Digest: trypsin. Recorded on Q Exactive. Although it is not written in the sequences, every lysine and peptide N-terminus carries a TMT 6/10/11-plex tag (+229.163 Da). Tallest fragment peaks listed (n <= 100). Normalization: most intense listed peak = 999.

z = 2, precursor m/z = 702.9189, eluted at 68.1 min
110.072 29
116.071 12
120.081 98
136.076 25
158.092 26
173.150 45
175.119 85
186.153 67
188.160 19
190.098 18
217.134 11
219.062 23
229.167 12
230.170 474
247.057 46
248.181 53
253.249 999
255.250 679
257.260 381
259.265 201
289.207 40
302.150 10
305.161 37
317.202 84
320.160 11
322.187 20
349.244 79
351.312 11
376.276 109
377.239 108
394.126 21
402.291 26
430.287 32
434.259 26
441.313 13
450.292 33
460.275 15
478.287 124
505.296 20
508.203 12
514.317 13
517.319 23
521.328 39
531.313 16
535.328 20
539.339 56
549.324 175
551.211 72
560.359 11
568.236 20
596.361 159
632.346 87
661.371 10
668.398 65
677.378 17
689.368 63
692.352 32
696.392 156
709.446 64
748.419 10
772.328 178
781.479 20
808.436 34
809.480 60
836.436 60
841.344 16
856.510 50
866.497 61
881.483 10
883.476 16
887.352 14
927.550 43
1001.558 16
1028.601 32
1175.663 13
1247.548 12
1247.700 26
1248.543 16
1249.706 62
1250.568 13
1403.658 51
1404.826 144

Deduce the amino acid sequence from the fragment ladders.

The precursor appears at m/z 702.9189 with charge 2+; its neutral mass is 1403.823 Da.

Take water plus a proton (19.018) as the start and read the y series from the C-terminus:
y1 376.276: +357.258 = K(+229.16)
y2 539.339: +163.063 = Y
y3 596.361: +57.022 = G
y4 709.446: +113.085 = L/I
y5 856.510: +147.064 = F
y6 927.550: +71.040 = A
y7 1028.601: +101.051 = T
Intact peptide (MH+) less the final y ion: 376.23 = F with the terminal +229.16

The b-ion series, read from the N-terminus, with a start of 1.007 (one proton):
b1 377.239: +376.232 = F with the terminal +229.16
b2 478.287: +101.048 = T
b3 549.324: +71.037 = A
b4 696.392: +147.068 = F
b5 809.480: +113.088 = L/I
b6 866.497: +57.017 = G
MH+ less water exceeds the last b ion by 520.32, corresponding to a gap that fits K(+229.16) + Y (order open)

Matched to FTAFLGYK, 1403.822 Da calc. Telling L from I takes more than these masses.

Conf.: almost certain
Peak identities: 230.170 is tag ion; 549.324 is b3+; 596.361 is y3+; 696.392 is b4+; 1404.826 is prec+; 478.287 is b2+; 376.276 is y1+; 377.239 is b1+; 120.081 is immonium F; 349.244 is a1+; 668.398 is a4+; 709.446 is y4+; 866.497 is b6+; 809.480 is b5+; 539.339 is y2+; 856.510 is y5+; 927.550 is y6+; 521.328 is a3+; 450.292 is a2+; 1028.601 is y7+; 136.076 is immonium Y; 781.479 is a5+; 531.313 is b3-H2O+; 460.275 is b2-H2O+; 320.160 is int. TAF; 302.150 is int. TAF-H2O